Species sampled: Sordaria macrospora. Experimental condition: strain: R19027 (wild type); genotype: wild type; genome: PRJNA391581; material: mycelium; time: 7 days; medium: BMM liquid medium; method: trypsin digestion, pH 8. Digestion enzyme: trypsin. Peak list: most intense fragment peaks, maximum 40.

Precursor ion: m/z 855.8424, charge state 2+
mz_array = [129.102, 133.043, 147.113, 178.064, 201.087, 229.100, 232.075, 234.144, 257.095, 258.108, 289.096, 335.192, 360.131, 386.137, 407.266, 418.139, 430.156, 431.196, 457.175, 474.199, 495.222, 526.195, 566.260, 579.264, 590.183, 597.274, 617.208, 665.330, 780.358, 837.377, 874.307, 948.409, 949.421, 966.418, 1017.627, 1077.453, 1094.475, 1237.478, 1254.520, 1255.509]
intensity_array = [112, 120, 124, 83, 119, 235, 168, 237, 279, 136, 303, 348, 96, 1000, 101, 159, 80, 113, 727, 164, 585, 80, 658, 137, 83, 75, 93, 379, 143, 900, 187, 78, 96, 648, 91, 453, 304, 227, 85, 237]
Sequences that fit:
- C[Pyro-carbamidomethyl]LEAC[Carbamidomethyl]QEGDVAC[Carbamidomethyl]TSK, 0.75
- another sequence or form, 0.25
Neutral mass: 1709.670 Da
Peak identities:
| m/z | ion |
|---|---|
| 129.102 | y1-H2O |
| 133.043 | imm C(cam) |
| 147.113 | y1 |
| 201.087 | int EA |
| 229.100 | a2 |
| 232.075 | int AC[Carbamidomethyl] |
| 234.144 | y2 |
| 257.095 | b2 |
| 258.108 | int QE |
| 289.096 | int C[Carbamidomethyl]Q |
| 335.192 | y3 |
| 360.131 | int AC[Carbamidomethyl]Q |
| 386.137 | b3 |
| 418.139 | int C[Carbamidomethyl]QE |
| 430.156 | int QEGD |
| 457.175 | b4 |
| 474.199 | int LEAC[Carbamidomethyl] |
| 495.222 | y4 |
| 566.260 | y5 |
| 617.208 | b5 |
| 665.330 | y6 |
| 780.358 | y7 |
| 837.377 | y8 |
| 874.307 | b7 |
| 948.409 | y9-H2O |
| 966.418 | y9 |
| 1077.453 | y10-NH3 |
| 1094.475 | y10 |
| 1237.478 | y11-NH3 |
| 1254.520 | y11 |